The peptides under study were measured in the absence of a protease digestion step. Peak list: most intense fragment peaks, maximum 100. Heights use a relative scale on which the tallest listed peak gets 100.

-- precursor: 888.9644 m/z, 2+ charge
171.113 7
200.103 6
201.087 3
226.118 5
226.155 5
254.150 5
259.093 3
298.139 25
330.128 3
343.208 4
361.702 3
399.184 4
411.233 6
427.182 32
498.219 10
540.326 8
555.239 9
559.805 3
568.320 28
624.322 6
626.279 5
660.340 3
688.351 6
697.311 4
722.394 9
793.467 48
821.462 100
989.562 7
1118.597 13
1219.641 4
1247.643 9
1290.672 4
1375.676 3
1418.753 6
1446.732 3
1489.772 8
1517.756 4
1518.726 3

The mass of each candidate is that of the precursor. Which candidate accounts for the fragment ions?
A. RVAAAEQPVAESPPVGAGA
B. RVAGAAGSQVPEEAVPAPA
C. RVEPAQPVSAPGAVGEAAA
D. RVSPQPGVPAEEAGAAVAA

The peptide is RVSPQPGVPAEEAGAAVAA (D). b and y ions matched to peaks: 1 for A, 0 for B, 0 for C and 10 for D.

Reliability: firm
Identified fragments: 171.113 (internal-AV) | 200.103 (internal-AGA) | 201.087 (internal-AE) | 226.118 (internal-PQ) | 254.150 (internal-PGV) | 259.093 (internal-EE) | 298.139 (internal-PAE) | 330.128 (internal-AEE) | 343.208 (b3) | 427.182 (internal-PAEE) | 498.219 (internal-PAEEA) | 540.326 (a5) | 555.239 (internal-PAEEAG) | 559.805 (b11^2) | 568.320 (b5) | 624.322 (b12^2) | 688.351 (b14^2) | 722.394 (b7) | 793.467 (a8) | 821.462 (b8) | 1118.597 (b11) | 1219.641 (a12) | 1247.643 (b12) | 1446.732 (b15)